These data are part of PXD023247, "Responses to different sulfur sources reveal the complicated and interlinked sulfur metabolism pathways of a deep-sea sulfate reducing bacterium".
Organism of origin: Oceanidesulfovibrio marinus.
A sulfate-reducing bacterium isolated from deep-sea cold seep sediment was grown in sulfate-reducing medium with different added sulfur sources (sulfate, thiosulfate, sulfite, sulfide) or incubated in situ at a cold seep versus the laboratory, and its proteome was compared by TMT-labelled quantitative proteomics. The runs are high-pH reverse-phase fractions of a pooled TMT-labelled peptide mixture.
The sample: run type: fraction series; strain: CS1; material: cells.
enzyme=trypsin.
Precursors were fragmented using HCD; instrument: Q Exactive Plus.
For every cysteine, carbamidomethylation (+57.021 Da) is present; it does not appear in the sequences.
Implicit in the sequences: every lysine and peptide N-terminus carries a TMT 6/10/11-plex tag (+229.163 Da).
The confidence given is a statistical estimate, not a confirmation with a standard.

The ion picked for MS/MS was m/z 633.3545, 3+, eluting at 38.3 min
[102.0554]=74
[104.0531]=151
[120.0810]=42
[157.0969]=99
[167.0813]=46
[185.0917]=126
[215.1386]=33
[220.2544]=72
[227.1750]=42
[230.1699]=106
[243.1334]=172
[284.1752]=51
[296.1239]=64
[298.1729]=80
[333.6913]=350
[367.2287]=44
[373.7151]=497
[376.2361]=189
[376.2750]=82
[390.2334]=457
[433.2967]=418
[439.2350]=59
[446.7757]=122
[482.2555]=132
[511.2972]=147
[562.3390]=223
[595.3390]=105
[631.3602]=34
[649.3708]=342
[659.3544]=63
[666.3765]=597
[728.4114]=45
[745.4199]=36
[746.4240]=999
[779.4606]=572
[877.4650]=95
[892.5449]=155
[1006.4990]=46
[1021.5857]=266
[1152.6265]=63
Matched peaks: {"376.2750": "y1 +K", "433.2967": "y2 +G", "562.3390": "y3 +E", "649.3708": "y4 +S", "746.4240": "y5 +P", "373.7151": "y5 2+", "877.4650": "y6 +M", "439.2350": "y6 2+", "1006.4990": "y7 +E", "367.2287": "b1 +H", "482.2555": "b2 +D", "595.3390": "b3 +I", "298.1729": "b3 2+", "666.3765": "b4 +A", "333.6913": "b4 2+", "779.4606": "b5 +I", "390.2334": "b5 2+", "892.5449": "b6 +L", "446.7757": "b6 2+", "1021.5857": "b7 +E", "511.2972": "b7 2+", "1152.6265": "b8 +M", "631.3602": "y4-H2O", "728.4114": "y5-H2O", "157.0969": "internal PS-CO", "167.0813": "internal PS-H2O", "185.0917": "internal PS", "215.1386": "internal LE-CO", "227.1750": "internal IL", "243.1334": "internal LE", "102.0554": "Imm-E", "104.0531": "Imm-M", "230.1699": "tag ion"}
Shortlist:
1. HDIAILEMPSEGK 0.99
Molecular formula: C78[13C]8H142N18[15N]2O25S; Calculated monoisotopic mass: 1897.0385 Da; Mass error: +1.7 ppm; Backbone bonds with an ion: 12 of 12; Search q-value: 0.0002; Protein match: Trypsin-like peptidase domain-containing protein (DQK91_21055, A0A6P1ZCA3); Organism: Oceanidesulfovibrio marinus; Precursor neutral mass: 1897.042 Da